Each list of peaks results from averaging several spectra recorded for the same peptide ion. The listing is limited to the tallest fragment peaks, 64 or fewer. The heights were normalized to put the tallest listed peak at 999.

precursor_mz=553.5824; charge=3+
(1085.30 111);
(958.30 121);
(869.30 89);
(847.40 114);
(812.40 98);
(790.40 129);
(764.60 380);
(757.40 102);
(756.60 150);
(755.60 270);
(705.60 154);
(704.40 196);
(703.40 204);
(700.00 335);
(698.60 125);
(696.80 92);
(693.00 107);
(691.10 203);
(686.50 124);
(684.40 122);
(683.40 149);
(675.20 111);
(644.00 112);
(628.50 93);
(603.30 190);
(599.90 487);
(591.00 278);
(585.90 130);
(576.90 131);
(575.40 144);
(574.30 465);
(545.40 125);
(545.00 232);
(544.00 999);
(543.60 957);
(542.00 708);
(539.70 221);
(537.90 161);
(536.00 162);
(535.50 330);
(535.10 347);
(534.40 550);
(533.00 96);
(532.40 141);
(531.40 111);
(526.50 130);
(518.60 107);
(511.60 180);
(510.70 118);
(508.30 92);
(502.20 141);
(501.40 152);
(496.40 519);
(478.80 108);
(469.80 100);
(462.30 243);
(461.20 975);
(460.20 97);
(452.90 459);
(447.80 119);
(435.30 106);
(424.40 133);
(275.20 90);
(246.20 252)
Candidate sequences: {"MEGHVEEGSELGEQK": "99%"}
Modifications: none
Formula: C67H107N19O28S
Monoisotopic mass: 1657.7254 Da
Cleavages seen: 10 of 14
Taxon: Rattus norvegicus
Assignments:
461.20,y4
543.60,b10^2
534.40,b10-18^2
599.90,b11^2
574.30,y5
764.60,y14^2
700.00,y13^2
462.30,y4 isotope
703.40,y6
683.40,b6
575.40,y5 isotope
424.40,y8^2
790.40,y7
847.40,y8
1085.30,b10
478.80,b9^2
693.00,b13^2
435.30,b8^2
469.80,b9-18^2
812.40,b7
628.50,b12^2
275.20,y2
869.30,b8

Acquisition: Material from Rattus norvegicus was analysed. Fragmentation used: CID. Low-resolution MS/MS; allow 0.5 m/z on fragment masses.